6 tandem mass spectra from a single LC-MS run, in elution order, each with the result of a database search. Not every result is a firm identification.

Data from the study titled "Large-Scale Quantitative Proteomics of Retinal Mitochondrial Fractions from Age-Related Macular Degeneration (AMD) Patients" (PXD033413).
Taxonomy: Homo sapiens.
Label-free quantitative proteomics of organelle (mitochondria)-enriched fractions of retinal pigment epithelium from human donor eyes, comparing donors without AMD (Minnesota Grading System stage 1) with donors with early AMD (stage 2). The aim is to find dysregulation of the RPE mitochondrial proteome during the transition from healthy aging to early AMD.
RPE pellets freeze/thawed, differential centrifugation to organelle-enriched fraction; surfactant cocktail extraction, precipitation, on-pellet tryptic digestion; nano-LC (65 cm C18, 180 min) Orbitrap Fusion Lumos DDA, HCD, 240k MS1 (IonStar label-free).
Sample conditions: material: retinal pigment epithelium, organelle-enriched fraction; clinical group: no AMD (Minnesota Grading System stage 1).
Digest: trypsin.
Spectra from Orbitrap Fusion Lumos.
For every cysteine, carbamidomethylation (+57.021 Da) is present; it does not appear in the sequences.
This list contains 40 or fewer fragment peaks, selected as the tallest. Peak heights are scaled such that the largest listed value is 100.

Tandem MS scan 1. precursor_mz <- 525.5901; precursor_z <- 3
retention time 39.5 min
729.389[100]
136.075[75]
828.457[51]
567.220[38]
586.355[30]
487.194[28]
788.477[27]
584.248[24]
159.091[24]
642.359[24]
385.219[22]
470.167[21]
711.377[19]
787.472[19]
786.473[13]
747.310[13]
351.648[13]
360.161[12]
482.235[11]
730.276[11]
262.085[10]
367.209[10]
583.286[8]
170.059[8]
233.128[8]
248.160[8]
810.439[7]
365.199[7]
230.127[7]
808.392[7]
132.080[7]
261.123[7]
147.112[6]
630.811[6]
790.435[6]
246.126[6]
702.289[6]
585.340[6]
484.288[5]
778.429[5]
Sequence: WADNPYVSGTVHTK
Conf.: very high, 99%
Marked peaks:
y1 147.112
y2 248.160
y3 385.219
y4 484.288
y5 585.340
y6 642.359
y7 729.389
y7(2+) 365.199
y8 828.457
b4 487.194
b5 584.248
b6 747.310
y3-18 367.209
y7-18 711.377
y8-18 810.439
b4-17 470.167
b5-17 567.220
b6-17 730.276
a2 230.127
internal PY-28 233.128
internal PY 261.123
imm. Y 136.075
imm. W 159.091

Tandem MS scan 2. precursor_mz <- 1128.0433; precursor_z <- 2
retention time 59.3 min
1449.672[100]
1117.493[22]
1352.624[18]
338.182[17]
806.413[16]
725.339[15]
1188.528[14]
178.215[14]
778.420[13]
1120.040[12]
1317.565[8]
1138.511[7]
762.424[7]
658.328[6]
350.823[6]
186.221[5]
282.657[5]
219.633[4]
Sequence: IVDLNNHPPTFYGESGPQNR
Conf.: low, 60%
Marked peaks:
y6 658.328
y12 1352.624
y13 1449.672
y13(2+) 725.339
b7 806.413
a7 778.420

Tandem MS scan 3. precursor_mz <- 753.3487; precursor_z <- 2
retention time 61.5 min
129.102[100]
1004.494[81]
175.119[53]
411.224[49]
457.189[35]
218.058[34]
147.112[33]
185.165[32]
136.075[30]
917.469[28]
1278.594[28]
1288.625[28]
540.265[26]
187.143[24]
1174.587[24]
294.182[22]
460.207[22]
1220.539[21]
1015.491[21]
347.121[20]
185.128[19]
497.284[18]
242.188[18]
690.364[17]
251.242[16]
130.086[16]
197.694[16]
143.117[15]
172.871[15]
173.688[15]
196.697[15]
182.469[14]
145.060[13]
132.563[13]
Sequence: GCNGLSYTLEYTK
Conf.: very high, 99%
Marked peaks:
y1 147.112
y3 411.224
y4 540.265
y7 917.469
y8 1004.494
y10 1174.587
y11 1288.625
b2 218.058
y1-18 129.102
y1-17 130.086
imm. Y 136.075

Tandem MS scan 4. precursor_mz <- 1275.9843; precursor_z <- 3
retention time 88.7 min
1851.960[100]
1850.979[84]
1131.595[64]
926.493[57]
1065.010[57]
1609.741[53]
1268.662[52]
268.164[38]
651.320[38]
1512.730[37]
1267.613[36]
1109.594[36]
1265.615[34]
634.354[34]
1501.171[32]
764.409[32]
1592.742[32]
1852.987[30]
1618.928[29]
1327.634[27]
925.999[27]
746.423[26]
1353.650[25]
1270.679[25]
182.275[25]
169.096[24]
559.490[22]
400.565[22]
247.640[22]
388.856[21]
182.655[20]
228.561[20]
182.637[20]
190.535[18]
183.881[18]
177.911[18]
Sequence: INNAHTIGCNAVSWAPAVVPGSLIDHPSGQKPNYIK
Conf.: low, 60%
Marked peaks:
y5 634.354
y10 1131.595
y11 1268.662
y17 1850.979
y17(2+) 925.999
b6 651.320
b7 764.409
b12 1265.615
b15 1609.741
b15-17 1592.742
internal PAV 268.164
y17(2+) iso1 926.493

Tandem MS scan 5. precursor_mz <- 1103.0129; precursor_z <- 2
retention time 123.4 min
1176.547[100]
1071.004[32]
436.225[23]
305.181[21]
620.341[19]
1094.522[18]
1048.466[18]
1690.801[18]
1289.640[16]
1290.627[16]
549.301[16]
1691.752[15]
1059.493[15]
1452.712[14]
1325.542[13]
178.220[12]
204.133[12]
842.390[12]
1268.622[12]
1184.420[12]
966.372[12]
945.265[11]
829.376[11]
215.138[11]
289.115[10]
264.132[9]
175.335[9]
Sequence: KADCTITM[Oxidation]ADSDFLALMTGK
Conf.: high, 90%
Marked peaks:
y2 204.133
y3 305.181
y4 436.225
y5 549.301
y6 620.341
y12 1268.622
b12 1325.542
p-17(2+) 1094.522

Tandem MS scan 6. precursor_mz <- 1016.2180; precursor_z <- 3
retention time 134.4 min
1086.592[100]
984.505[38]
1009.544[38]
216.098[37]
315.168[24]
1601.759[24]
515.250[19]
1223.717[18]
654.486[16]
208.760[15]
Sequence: SQVTSTPISKPPPPLETSLPFLTIPENR
Conf.: low, 60%
Marked peaks:
y4 515.250
y9 1086.592
y18(2+) 1009.544
b2 216.098
b3 315.168